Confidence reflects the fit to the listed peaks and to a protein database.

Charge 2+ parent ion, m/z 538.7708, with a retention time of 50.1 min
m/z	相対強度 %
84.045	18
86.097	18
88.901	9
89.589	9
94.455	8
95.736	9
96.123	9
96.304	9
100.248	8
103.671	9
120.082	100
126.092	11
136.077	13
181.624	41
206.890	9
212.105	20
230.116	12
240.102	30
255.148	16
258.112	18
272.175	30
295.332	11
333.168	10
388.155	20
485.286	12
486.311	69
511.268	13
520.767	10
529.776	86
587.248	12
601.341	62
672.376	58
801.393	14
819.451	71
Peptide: QEFADTLPR
Probability: 0.99
Mods: none; Elemental formula: C47H73N13O16; Calculated monoisotopic mass: 1075.5298 Da; Precursor mass error: -2.6 ppm; Share of listed intensity explained: 71%; Bonds covered: 5 of 8; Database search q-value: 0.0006; Stretches of unproven order: Q1-E2, T6-L7, P8-R9
Peak assignments:
- y2, 272.175
- y4, 486.311
- y5, 601.341
- y6, 672.376
- y7, 819.451
- b2, 258.112
- y2-NH3, 255.148
- b2-H2O, 240.102
- b3-NH3, 388.155
- a2, 230.116
- p-H2O²⁺, 529.776
- E-H2O immonium, 84.045
- L/I immonium, 86.097
- F immonium, 120.082

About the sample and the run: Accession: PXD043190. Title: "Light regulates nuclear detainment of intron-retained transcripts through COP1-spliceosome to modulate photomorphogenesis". Sample source (organism): Arabidopsis thaliana. The protein sample was treated with trypsin for digestion. These are HCD spectra acquired on Orbitrap Fusion.